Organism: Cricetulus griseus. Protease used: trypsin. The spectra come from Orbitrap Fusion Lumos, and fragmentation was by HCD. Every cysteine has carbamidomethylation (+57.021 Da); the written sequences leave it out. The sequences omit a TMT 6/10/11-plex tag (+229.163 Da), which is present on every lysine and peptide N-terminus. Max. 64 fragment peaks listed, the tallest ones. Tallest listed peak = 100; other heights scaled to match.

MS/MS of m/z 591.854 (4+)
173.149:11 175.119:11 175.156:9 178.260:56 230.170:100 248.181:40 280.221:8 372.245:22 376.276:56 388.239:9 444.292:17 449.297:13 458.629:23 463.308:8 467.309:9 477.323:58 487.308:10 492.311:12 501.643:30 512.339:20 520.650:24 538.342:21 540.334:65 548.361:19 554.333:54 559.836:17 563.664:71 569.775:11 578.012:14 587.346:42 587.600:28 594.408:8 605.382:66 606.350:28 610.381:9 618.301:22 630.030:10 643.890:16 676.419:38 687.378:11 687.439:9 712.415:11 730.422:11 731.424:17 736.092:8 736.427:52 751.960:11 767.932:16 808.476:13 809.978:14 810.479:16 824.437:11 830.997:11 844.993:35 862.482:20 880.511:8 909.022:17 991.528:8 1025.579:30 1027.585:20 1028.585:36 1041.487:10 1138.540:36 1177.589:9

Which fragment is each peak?
376.276 → y1
477.323 → y2
548.361 → y3
605.382 → y4
676.419 → y5
862.482 → y7
991.528 → y8
1177.589 → y10
767.932 → y11++
594.408 → b5++
687.439 → b7++
458.629 → b7+++
751.960 → b8++
501.643 → b8+++
520.650 → b9+++
844.993 → b10++
563.664 → b10+++
880.511 → b11++
587.346 → b11+++
909.022 → b12++
606.350 → b12+++
630.030 → b13+++
587.600 → parent-NH3++++
230.170 → tag ion

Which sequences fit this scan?
KGSVKGEEGEAGATK, probability 99%

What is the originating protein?
Inositol 1,4,5-trisphosphate receptor (A0A8C2LFY5), residues 1133 to 1147 (not unique: other genes encoding it, 2).

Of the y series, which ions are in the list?
y1, y2, y3, y4, y5, y7, y8, y10 and y11.